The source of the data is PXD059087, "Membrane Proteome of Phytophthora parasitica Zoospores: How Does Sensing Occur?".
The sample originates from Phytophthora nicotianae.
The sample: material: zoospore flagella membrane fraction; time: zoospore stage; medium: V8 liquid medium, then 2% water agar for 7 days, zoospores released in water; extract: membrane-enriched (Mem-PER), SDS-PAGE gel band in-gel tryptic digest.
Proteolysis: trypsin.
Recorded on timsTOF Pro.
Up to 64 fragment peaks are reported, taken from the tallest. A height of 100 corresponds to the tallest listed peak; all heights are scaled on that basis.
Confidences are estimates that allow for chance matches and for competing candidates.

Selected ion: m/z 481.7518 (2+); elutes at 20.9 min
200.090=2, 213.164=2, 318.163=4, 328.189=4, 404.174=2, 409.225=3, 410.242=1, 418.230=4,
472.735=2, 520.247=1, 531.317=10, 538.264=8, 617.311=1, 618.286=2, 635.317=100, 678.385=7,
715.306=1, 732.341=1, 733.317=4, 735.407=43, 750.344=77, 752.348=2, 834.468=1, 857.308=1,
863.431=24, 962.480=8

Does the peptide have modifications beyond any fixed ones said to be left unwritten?
No, there is none to report.

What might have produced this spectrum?
* VLDPESFR	99%

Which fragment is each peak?
213.164 b2+; 318.163 y5++; 328.189 b3+; 409.225 y3+; 520.247 y4-H2O+; 538.264 y4+; 617.311 y5-H2O+; 618.286 y5-NH3+; 635.317 y5+; 732.341 y6-H2O+; 733.317 y6-NH3+; 750.344 y6+; 863.431 y7+